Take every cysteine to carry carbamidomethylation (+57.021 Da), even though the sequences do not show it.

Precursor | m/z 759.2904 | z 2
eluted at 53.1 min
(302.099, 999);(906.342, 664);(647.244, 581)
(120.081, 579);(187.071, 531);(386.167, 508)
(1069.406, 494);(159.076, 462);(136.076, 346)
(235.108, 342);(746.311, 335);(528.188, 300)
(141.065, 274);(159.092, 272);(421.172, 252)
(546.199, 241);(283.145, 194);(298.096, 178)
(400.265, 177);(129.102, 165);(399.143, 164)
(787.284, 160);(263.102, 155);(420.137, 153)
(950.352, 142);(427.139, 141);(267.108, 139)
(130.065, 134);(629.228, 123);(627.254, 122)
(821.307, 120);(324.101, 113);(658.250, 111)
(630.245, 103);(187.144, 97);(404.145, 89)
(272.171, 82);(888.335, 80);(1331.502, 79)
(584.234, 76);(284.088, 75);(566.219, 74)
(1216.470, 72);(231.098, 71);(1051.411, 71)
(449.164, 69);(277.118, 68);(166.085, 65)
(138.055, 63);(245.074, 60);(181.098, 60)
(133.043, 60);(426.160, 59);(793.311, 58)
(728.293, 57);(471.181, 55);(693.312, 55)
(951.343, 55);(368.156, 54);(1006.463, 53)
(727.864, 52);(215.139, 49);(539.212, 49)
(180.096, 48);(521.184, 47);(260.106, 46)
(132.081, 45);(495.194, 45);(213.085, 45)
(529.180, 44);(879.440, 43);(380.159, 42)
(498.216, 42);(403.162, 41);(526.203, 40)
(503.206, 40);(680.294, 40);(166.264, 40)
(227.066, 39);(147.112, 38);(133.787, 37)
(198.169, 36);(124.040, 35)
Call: GEDFYCVTCHET (prob. 99%)
Elemental formula: C63H88N16O24S2 | Calculated monoisotopic mass: 1516.5599 Da | Precursor error: +4.2 ppm | Share of listed intensity explained: 67% | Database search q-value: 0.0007 | From protein: Four and a half LIM domains protein 1 (FHL1, Q13642) | Protein positions: 145-156 | Protein's organism: Homo sapiens | Measured neutral mass: 1516.566 Da | Cleavage: one end was not made by the enzyme | Order not shown by the fragments: G1-E2, H10-T12
Marked peaks:
mz,ion
120.081,immonium F
133.043,immonium C(cam)
136.076,immonium Y
159.076,a2
187.071,b2
227.066,int. ED-H2O
231.098,y2-H2O
235.108,int. DF-CO
245.074,int. ED
260.106,int. CV
263.102,int. DF
267.108,int. HE
284.088,b3-H2O
298.096,int. CH
302.099,b3
324.101,int. YC
368.156,y3-H2O
386.167,y3
399.143,int. TCH
421.172,a4
427.139,int. CHE
449.164,b4
521.184,int. CVTC
526.203,y8-H2O^2
528.188,y4-H2O
546.199,y4
629.228,y5-H2O
647.244,y5
746.311,y6
888.335,y7-H2O
906.342,y7
1069.406,y8
1216.470,y9
1331.502,y10

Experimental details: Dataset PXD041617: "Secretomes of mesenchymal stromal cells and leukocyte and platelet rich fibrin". The sample was prepared from Homo sapiens. Experimental condition: material: L-PRF conditioned medium; extract: conditioned medium, 3 kDa ultrafiltration. Proteolysis: trypsin. The fragmentation method was HCD, and the measurements were made on LTQ Orbitrap Elite.